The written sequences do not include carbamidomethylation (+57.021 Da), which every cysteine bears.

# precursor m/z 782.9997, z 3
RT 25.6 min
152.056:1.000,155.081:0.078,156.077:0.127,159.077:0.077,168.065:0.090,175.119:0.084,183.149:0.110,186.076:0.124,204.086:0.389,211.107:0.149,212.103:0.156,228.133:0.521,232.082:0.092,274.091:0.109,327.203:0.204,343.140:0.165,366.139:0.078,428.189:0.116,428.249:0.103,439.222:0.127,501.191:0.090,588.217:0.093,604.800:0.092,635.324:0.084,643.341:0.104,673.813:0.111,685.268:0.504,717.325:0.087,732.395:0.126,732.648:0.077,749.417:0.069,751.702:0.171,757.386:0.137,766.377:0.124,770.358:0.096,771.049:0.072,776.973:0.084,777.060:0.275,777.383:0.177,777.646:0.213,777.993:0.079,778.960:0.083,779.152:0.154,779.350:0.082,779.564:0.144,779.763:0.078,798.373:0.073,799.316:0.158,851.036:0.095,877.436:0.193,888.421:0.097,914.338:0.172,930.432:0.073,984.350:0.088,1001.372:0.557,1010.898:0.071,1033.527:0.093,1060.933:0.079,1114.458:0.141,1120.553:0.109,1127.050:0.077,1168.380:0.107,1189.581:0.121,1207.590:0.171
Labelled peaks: y1 = 156.077, y4 = 428.189, y5 = 588.217, y6 = 685.268, y6^2+ = 343.140, y7 = 799.316, y8 = 914.338, y9 = 1001.372, y9^2+ = 501.191, y10 = 1114.458, y18^2+ = 1010.898, b2 = 228.133, b3 = 327.203, b4 = 428.249, b6 = 643.341, b7 = 757.386, b8 = 888.421, y9-NH3 = 984.350, b2-NH3 = 211.107
Match: VQVTSQNMGCQISDNPCGNTH
Match confidence: 99%
Mods: only the fixed ones | Formula: C91H147N31O36S3 | Monoisotopic mass: 2345.9787 Da | Precursor error: -0.6 ppm | Share of listed intensity explained: 37% | Bonds covered: 14 of 20 | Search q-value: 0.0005 | Order taken from the database: V1-Q2, S5-Q6, G9-Q11, G18-T20

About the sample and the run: Enzyme: trypsin. Precursor fragmentation: HCD.